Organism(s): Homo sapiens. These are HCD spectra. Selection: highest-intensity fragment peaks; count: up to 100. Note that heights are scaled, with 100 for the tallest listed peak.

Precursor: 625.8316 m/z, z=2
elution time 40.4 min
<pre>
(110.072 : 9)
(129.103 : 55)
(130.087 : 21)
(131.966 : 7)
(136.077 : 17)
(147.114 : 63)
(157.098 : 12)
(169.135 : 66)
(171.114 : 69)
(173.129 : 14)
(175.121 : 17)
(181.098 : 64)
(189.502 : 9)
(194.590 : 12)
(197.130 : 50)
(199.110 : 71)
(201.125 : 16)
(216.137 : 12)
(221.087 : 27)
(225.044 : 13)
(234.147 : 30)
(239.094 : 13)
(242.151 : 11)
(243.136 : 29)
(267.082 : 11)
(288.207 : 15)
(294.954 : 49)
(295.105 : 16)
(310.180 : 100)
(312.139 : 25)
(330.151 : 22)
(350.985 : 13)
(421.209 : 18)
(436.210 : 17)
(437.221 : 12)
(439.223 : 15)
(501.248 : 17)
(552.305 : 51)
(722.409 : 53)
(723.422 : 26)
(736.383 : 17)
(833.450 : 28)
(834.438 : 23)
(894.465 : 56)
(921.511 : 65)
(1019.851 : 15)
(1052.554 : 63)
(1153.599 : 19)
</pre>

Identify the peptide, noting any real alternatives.
PTMAQGIIEYK
Est. probability: 99%

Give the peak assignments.
129.103 -> y1-18; 130.087 -> y1-17; 136.077 -> Imm-Y; 147.114 -> y1; 171.114 -> a2; 181.098 -> b2-18; 199.110 -> b2; 243.136 -> IE internal; 310.180 -> y2; 312.139 -> b3-18; 330.151 -> b3; 421.209 -> y3-18; 439.223 -> y3; 552.305 -> y4; 722.409 -> y6; 833.450 -> y7-17; 921.511 -> y8; 1052.554 -> y9; 1153.599 -> y10